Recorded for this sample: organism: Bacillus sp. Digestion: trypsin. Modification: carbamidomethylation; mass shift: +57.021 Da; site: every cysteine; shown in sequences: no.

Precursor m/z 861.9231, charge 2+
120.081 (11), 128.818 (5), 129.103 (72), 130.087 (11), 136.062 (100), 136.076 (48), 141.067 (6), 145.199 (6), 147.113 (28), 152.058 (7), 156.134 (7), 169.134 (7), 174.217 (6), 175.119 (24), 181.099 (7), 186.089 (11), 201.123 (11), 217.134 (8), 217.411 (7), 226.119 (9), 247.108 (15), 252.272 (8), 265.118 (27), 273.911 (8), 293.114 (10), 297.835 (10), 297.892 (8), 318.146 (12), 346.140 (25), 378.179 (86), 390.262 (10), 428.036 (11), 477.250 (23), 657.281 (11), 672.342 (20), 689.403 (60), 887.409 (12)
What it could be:
  EYAAGENAEVIVVCAK, good
Modifications: only the fixed ones; Calculated monoisotopic mass: 1721.8294 Da; Precursor error: +1.3 ppm; Share of listed intensity explained: 55%; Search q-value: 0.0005; Residues whose order the peaks leave open: E1-Y2, A3-V10, I11-V12, C14-A15
Peak annotations: 147.113 (y1 +K), 378.179 (y3 +CA), 477.250 (y4 +V), 689.403 (y6 +IV), 293.114 (b2 +EY), 129.103 (y1-H2O), 130.087 (y1-NH3), 201.123 (y2-NH3), 346.140 (b3-H2O), 265.118 (a2), 186.089 (internal NA), 136.076 (imm(Y))